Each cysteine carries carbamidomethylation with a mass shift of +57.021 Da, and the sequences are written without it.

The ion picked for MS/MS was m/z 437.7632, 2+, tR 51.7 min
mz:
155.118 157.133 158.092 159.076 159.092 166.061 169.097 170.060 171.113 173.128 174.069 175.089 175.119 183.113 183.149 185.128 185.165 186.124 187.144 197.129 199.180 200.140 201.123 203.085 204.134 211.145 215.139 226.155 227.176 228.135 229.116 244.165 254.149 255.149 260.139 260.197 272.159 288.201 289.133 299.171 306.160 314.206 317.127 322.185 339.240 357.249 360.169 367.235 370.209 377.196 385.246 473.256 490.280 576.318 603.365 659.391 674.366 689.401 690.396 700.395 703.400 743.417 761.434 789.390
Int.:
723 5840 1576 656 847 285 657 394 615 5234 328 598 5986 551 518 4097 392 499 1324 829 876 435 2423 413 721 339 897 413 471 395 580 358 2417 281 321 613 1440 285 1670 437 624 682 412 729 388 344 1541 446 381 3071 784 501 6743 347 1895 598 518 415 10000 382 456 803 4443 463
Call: LASIIAMR (99%)
PTMs: none | Chemical formula: C38H71N11O10S | Monoisotopic mass: 873.5106 Da | Explained intensity: 78%
Peak labels:
157.133	a2
158.092	y1-NH3
159.076	internal AS
173.128	internal SI-CO
175.089	internal AM-CO
175.119	y1
183.113	internal SI-H2O
185.128	b2
199.180	internal II-CO
201.123	internal SI
203.085	internal AM
227.176	internal II
244.165	a3
254.149	b3-H2O
272.159	b3
289.133	y2-NH3
306.160	y2
314.206	internal SII
357.249	a4
360.169	y3-NH3
367.235	b4-H2O
377.196	y3
385.246	b4
473.256	y4-NH3
490.280	y4
603.365	y5
690.396	y6
743.417	y7-H2O
761.434	y7

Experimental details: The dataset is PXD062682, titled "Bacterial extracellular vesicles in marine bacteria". The sample: organism: marine metagenome; setting: surface seawater, about 6 m depth, South Pacific Ocean. enzyme=trypsin. Instrument: Q Exactive HF; fragmentation: HCD.